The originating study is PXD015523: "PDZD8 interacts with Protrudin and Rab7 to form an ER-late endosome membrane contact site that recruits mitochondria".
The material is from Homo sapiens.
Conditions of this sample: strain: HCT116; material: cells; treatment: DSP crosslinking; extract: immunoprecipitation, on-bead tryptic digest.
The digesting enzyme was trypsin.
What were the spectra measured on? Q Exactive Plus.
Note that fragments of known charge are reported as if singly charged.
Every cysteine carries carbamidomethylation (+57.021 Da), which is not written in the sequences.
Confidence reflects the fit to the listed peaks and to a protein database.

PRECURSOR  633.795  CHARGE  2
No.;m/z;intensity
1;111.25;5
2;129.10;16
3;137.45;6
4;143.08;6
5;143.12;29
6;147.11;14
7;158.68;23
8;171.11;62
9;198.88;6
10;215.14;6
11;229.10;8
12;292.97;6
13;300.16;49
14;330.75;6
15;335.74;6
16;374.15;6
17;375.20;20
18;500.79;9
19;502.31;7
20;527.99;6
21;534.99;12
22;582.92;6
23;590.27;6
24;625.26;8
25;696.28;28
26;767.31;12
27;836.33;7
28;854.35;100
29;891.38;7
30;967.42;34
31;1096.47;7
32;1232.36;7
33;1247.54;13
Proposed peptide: VAELSATQCCK
How sure: confident
Chemical formula: C50H87N15O19S2
Matched intensity: 58%
Organism: Homo sapiens
Ions assigned: y7 (854.35) | b2 (171.11) | b3 (300.16) | a2 (143.12) | y5 (696.28) | y1-H2O (129.10) | y1 (147.11) | y7-H2O (836.33) | y9 (1096.47)